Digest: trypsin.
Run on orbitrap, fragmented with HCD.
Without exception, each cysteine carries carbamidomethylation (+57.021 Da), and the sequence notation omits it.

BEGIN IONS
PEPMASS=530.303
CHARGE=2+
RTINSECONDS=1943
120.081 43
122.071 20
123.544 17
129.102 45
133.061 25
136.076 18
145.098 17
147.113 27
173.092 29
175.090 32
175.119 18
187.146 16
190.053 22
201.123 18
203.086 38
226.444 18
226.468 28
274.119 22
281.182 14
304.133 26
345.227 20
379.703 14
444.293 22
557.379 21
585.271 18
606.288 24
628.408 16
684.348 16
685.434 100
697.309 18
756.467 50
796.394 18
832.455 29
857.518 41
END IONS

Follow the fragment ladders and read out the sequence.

A precursor at m/z 530.303 with charge 2+ means a neutral mass of 1058.591 Da.

Starting from water plus a proton (19.018), the y series reads from the C-terminus:
y1 175.119: +156.101 = R
y3 345.227: +170.108 = possibly A + V, or G + L/I
y4 444.293: +99.066 = V
y5 557.379: +113.086 = L/I
y6 628.408: +71.029 = A
y7 685.434: +57.026 = G
y8 756.467: +71.033 = A
y9 857.518: +101.051 = T
End of the y ladder to MH+: 202.08 = possibly A + M, or T + T

b ladder from the N-terminus, baseline proton = 1.007:
b2 203.086: +202.079 = possibly A + M, or D + S, or T + T
b3 304.133: +101.047 = T

That gives [gap 202.079]TAGALV[gap 170.108]R; these steps do not settle the rest. L is written for L/I.

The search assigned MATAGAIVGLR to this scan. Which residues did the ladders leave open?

MA weighs 202.078, for the gap of 202.079.
GL weighs 170.106, for the gap of 170.108.
The peptide's calculated mass is 1058.591 Da.

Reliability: 99%
Annotation: int AT-CO 145.098, int AT 173.092, a2 175.090, y1 175.119, b2 203.086, b3 304.133, y3 345.227, y4 444.293, y5 557.379, y6 628.408, y7 685.434, y8 756.467, y9 857.518